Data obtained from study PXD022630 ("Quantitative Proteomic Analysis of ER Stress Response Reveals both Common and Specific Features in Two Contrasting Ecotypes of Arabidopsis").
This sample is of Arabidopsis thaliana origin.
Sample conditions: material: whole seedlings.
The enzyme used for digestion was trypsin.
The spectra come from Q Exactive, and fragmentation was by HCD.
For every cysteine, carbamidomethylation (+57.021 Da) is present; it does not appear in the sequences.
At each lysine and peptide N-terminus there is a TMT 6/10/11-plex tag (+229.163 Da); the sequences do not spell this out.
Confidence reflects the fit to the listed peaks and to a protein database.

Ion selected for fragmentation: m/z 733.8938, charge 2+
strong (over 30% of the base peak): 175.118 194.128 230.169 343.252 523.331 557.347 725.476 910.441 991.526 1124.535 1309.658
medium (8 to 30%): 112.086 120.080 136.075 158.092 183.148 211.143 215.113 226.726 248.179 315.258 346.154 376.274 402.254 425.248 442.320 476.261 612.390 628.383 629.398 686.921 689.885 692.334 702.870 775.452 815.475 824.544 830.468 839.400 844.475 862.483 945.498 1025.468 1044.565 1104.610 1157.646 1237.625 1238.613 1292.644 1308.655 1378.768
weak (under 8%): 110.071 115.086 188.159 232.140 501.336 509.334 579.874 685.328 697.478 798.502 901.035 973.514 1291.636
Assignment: LVDAFSELMGR, probability 99%
Modifications: only the fixed ones; Error: -4.9 ppm; Share of listed intensity explained: 52%; Order taken from the database: none
Assignments:
imm R-NH3 112.086
imm F 120.080
y1-NH3 158.092
y1 175.118
y2-NH3 215.113
intact tag 230.169
y2 232.140
a1 315.258
b1 343.252
y3-NH3 346.154
b2 442.320
y4 476.261
b3 557.347
b4 628.383
y6 692.334
b5 775.452
y7 839.400
b6-H2O 844.475
b6 862.483
y8 910.441
b7-H2O 973.514
b7 991.526
y9 1025.468
b8 1104.610
y10 1124.535